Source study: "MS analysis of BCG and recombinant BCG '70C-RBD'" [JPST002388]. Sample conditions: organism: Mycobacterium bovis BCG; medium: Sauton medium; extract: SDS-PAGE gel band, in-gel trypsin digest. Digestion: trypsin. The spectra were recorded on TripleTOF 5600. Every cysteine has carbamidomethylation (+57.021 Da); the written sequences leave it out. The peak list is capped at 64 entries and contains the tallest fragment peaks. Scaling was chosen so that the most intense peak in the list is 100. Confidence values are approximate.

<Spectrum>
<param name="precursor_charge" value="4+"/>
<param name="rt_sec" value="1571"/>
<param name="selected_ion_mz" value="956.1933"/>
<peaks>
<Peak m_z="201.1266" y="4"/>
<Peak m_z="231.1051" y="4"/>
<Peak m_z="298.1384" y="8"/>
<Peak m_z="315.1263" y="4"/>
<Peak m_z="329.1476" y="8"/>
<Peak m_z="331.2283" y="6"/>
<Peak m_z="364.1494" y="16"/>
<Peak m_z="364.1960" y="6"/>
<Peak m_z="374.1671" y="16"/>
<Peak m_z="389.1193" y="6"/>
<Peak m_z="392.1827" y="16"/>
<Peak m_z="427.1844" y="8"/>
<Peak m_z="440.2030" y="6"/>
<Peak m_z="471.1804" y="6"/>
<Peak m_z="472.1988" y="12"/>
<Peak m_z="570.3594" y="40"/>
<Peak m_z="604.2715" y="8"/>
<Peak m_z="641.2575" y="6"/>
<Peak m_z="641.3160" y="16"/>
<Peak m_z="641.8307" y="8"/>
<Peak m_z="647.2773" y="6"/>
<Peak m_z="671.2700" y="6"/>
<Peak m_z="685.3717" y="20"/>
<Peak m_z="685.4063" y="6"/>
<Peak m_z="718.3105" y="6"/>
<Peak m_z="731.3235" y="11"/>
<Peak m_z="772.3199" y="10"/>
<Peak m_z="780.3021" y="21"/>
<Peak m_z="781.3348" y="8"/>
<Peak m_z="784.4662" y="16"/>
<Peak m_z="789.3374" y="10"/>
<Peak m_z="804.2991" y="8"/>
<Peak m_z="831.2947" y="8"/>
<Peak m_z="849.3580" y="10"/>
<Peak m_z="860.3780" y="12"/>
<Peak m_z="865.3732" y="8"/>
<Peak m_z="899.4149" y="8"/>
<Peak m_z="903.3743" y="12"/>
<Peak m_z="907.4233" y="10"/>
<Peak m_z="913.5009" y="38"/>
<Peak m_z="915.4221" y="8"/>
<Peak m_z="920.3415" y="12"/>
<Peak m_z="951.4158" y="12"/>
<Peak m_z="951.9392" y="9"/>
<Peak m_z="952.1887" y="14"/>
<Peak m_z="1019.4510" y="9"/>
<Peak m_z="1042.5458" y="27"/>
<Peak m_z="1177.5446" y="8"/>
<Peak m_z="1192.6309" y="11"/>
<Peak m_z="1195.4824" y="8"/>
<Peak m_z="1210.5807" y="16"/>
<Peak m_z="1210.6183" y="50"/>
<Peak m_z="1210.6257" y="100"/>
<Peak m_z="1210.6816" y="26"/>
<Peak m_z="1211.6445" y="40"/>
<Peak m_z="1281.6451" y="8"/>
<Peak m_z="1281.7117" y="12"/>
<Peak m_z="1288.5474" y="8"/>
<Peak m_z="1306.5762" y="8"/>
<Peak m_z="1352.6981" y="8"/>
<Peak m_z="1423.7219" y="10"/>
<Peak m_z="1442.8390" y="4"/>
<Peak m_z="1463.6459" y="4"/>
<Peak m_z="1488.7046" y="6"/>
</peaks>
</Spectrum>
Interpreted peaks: 331.23 -> y3 +ALK, 570.36 -> y6 +PAA, 784.47 -> y8 +VD, 913.50 -> y9 +E, 1042.55 -> y10 +E, 1210.63 -> y12 +PA, 1281.65 -> y13 +A, 1352.70 -> y14 +A, 1423.72 -> y15 +A, 392.18 -> b3 +[Acetyl]-TTF, 780.30 -> b7, 1195.48 -> b12, 1192.63 -> y12-18, 374.17 -> b3-18, 951.94 -> precursor-17^4, 298.14 -> internal PAE, 315.13 -> internal EAN, 364.15 -> internal TFD, 427.18 -> internal PAEE, 952.19 -> precursor-17^4 13C
Candidate: [Acetyl]-TTFDGDTSAGEAVDLTEANAFQDAAAPAEEVDPAAALK
Confidence in the match: 90%
Mods: acetylation on the N-terminus
Theoretical neutral mass: 3820.7439 Da
Precursor mass error: +0.0 ppm
Bond coverage: 12 of 37
Neutral mass: 3820.744 Da